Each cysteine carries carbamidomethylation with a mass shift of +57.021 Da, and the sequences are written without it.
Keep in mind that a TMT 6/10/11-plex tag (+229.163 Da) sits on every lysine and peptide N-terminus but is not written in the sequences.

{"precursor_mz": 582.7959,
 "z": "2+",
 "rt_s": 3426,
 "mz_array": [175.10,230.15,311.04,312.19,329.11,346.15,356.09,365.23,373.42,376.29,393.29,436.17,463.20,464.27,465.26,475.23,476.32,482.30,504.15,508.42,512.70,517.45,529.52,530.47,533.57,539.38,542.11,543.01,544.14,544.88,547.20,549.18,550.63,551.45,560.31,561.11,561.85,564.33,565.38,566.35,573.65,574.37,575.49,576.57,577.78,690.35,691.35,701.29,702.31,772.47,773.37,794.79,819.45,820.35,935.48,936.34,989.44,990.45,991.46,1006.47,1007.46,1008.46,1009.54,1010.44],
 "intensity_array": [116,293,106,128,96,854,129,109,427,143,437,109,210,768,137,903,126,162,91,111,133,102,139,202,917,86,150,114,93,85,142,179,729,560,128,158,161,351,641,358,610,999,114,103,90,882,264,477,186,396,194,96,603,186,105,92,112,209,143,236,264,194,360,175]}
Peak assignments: 175.10 [y1 +R] | 346.15 [y3 +GN] | 475.23 [y4 +E] | 701.29 [y6 +PE] | 772.47 [y7 +A] | 393.29 [b1 +Y] | 464.27 [b2 +A] | 690.35 [b4 +PE] | 819.45 [b5 +E] | 990.45 [b7 +GN] | 365.23 [a1] | 573.65 [precursor-H2O++] | 465.26 [b2 M+1] | 476.32 [y4 M+1] | 691.35 [b4 M+1] | 702.31 [y6 M+1] | 773.37 [y7 M+1] | 820.35 [b5 M+1] | 991.46 [b7 M+1]
Match: YAPEEGNR
How sure: 0.98
PTMs: only the fixed ones; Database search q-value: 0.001; Protein's organism: Homo sapiens; Precursor neutral mass: 1163.577 Da

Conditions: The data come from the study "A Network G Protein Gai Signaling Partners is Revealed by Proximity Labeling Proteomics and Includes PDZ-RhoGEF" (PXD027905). The sample was sourced from Homo sapiens. Protease for the digest: trypsin. The mass spectrometer used was Orbitrap Fusion, with CID as the fragmentation method. MS2 resolution: low (0.5 m/z tolerance).